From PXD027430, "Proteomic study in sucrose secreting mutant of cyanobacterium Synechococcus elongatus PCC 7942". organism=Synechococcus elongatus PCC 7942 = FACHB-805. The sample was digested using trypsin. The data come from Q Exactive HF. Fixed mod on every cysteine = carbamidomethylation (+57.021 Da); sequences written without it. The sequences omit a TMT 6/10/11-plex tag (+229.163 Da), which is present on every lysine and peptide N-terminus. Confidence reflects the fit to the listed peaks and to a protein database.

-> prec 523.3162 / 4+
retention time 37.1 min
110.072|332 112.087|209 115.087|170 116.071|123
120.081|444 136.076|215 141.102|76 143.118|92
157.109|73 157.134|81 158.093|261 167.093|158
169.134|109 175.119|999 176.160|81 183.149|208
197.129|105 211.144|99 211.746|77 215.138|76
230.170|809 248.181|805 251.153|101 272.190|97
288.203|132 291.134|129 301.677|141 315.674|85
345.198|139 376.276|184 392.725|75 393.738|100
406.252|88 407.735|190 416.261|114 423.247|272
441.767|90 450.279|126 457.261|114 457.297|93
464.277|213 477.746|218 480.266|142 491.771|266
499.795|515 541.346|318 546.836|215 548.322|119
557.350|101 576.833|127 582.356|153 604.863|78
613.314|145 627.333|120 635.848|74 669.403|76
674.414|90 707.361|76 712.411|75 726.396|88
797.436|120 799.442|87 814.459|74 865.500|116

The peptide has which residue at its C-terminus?
Arginine, symbol R.

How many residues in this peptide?
Number of residues: 17.

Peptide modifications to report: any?
No, none.

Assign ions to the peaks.
175.12 y1, 541.35 y5, 406.25 y7^2+, 441.77 y8^2+, 546.84 y10^2+, 582.36 y11^2+, 674.41 y13^2+, 345.20 b1, 251.15 b2^2+, 315.67 b3^2+, 814.46 b5, 407.74 b5^2+, 464.28 b6^2+, 499.80 b7^2+, 548.32 b8^2+, 604.86 b9^2+, 157.11 y1-H2O, 158.09 y1-NH3, 865.50 y8-NH3, 613.31 b3-NH3, 726.40 b4-NH3, 797.44 b5-NH3, 112.09 immonium R-NH3, 230.17 whole tag

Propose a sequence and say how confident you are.
DREIAIAPIANRPVAVR (99%)

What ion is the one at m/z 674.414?
The ion observed at m/z 674.414 is y13^2+. It represents the last 13 residues (AIAPIANRPVAVR), charge 2+.

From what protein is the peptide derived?
Helicase HerA central domain-containing protein (Synpcc7942_0981, Q31PK8), residues 541 to 557.

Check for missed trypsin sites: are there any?
Yes, 1; the enzyme did not cut after R2.

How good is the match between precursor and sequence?
Calculated m/z 523.3154 implies an error of +1.6 ppm.